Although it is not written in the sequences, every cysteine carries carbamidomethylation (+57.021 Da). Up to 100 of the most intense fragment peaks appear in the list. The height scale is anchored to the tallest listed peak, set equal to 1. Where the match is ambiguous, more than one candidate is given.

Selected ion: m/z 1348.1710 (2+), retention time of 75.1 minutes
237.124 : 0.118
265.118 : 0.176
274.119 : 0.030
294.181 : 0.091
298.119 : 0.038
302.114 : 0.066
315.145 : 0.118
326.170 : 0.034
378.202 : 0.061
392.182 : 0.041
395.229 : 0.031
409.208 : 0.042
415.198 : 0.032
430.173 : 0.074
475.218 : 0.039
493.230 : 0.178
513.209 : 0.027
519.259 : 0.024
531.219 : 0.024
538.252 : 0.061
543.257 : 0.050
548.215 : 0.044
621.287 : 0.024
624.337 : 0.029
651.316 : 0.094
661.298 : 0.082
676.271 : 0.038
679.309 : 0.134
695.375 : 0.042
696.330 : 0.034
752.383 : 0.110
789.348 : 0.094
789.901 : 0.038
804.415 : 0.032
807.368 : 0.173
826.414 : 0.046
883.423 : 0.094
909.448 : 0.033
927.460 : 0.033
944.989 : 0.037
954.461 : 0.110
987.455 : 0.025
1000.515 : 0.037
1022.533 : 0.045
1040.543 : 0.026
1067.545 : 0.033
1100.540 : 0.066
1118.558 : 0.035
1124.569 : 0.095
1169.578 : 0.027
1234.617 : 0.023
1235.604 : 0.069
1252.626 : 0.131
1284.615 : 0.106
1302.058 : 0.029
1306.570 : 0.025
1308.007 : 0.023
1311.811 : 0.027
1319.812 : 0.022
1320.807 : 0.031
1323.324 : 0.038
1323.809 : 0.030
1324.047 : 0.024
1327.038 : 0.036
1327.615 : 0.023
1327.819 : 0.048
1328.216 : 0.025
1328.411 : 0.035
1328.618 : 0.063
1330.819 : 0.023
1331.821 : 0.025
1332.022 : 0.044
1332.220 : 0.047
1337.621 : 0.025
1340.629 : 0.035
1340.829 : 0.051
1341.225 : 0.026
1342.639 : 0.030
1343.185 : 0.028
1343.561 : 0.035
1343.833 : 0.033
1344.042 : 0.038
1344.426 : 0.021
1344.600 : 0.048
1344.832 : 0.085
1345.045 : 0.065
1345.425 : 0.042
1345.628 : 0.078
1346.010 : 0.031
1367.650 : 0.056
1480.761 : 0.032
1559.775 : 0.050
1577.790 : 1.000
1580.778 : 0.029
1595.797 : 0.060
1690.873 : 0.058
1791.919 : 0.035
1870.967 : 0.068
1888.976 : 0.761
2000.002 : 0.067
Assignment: TYLDWQPTIPLDQGLAMTIEDFK (99%)
Modified residues: none; Calculated monoisotopic mass: 2694.3251 Da; Precursor error: +0.9 ppm; Share of listed intensity explained: 68%; Bond coverage: 18 of 22; Protein: UDP-glucuronate decarboxylase (rfbB, P74036); Organism: Synechocystis sp.; Order not shown by the fragments: T1-Y2, P10-L11, T18-I19, F22-K23
Fragment annotation:
mz,ion
294.181,y2
409.208,y3
538.252,y4
752.383,y6
883.423,y7
954.461,y8
1067.545,y9
1124.569,y10
1252.626,y11
1367.650,y12
1577.790,y14
1690.873,y15
1791.919,y16
1888.976,y17
944.989,y17++
265.118,b2
378.202,b3
493.230,b4
679.309,b5
807.368,b6
1118.558,b9
392.182,y3-NH3
1234.617,y11-H2O
1235.604,y11-NH3
1559.775,y14-H2O
1870.967,y17-H2O
2000.002,y18-NH3
1000.515,y18-NH3++
475.218,b4-H2O
661.298,b5-H2O
987.455,b8-H2O
1100.540,b9-H2O
237.124,a2
651.316,a5
274.119,int(DW-CO)
302.114,int(DW)
315.145,int(WQ)
326.170,int(PLD)
415.198,int(LDW)
430.173,int(DWQ)
543.257,int(LDWQ)
624.337,int(PLDQGL)

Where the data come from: The sample under study is from Synechocystis sp. PCC 6803 substr. GT-I. Experimental condition: strain: PCC 6803 substrain GT-I; material: cells; medium: BG-11; setting: turbidostat photobioreactor, artificial day-night light regime, 7% CO2. Digestion was done with trypsin. Note that the data were acquired on Q Exactive HF with HCD fragmentation.